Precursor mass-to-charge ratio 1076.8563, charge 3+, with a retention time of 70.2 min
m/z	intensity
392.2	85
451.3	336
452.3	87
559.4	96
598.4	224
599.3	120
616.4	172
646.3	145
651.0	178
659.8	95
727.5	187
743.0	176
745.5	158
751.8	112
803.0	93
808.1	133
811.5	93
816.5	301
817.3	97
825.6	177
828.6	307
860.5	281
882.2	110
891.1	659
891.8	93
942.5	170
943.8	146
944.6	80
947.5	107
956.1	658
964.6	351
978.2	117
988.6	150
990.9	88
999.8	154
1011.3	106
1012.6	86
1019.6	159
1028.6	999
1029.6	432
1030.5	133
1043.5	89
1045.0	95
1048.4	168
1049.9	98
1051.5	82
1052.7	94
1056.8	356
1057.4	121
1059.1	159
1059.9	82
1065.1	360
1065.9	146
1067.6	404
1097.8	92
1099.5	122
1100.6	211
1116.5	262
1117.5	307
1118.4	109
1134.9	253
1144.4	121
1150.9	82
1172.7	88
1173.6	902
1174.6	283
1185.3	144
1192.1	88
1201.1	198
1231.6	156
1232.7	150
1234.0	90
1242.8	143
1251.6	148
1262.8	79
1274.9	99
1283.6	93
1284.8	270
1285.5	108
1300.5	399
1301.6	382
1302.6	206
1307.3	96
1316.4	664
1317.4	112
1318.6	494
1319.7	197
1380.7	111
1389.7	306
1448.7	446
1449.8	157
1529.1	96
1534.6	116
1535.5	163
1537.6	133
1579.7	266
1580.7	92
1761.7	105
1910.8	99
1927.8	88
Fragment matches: y1 +K[+304.2071] = 451.3, y2 +F = 598.4, y3 +E = 727.5, y4 +T = 828.6, y5 +N = 942.5, y6 +S = 1029.6, y7 +S = 1116.5, y8 +G = 1173.6, y9 +Q = 1301.6, y10 +F = 1448.7, y11 +M = 1579.7, y14++ +PSF = 956.1, y15++ +S = 999.8, y18++ +QEN = 1185.3, b3 +[+304.2071]-FGH = 646.3, b4 +V = 745.5, b5 +D = 860.5, b6 +Q = 988.6, b7 +E = 1117.5, b7++ = 559.4, b8 +N = 1231.6, b8++ = 616.4, b9 +S = 1318.6, b9++ = 659.8, b11++ +PS = 751.8, b12++ +F = 825.6, b13++ +M = 891.1, b14 +F = 1927.8, b14++ = 964.6, b15++ +Q = 1028.6, b19++ = 1201.1, b20++ +T = 1251.6, b21++ +E = 1316.4, b22++ +F = 1389.7, y4-NH3 = 811.5, b9-H2O = 1300.5, b11-H2O++ = 743.0, b12-H2O++ = 816.5, b15-H2O++ = 1019.6, b19-H2O++ = 1192.1, y16++ or b16++ = 1056.8, b7-H2O or y7-NH3 = 1099.5, b17++ or b7-NH3 = 1100.6, y19++ or b20-H2O++ = 1242.8, y14 or b14-NH3 = 1910.8, y6 isotope = 1030.5, b7 isotope = 1118.4, y8 isotope = 1174.6, b8 isotope = 1232.7, y9 isotope = 1302.6, b9 isotope = 1319.7, y10 isotope = 1449.8, y11 isotope = 1580.7
Potential peptides: {"[+304.2071]-FGHVDQENSPSFMFQGSSNTEFK[+304.2071]": "99%"}
Modifications: a TMTpro tag on the N-terminus and a TMTpro tag on K23 | Monoisotopic mass: 3227.5479 Da | Precursor mass error: -0.3 ppm | Explained intensity: 70% | Protein: E3 SUMO-protein ligase RanBP2 (RANBP2, P49792) | Taxon: Homo sapiens | Residues whose order the peaks leave open: F1-H3, P10-S11

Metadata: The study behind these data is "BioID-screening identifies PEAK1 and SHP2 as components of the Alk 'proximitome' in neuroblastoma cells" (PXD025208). Origin (species): Homo sapiens. Sample conditions: strain: neuroblastoma cell line expressing inducible ALK-BirA*; material: cells; extract: streptavidin pull-down of biotinylated proteins. For digestion, trypsin was used. Instrument: Orbitrap Fusion Lumos; fragmentation: CID. Fragment masses are of low resolution, good to about 0.5 m/z.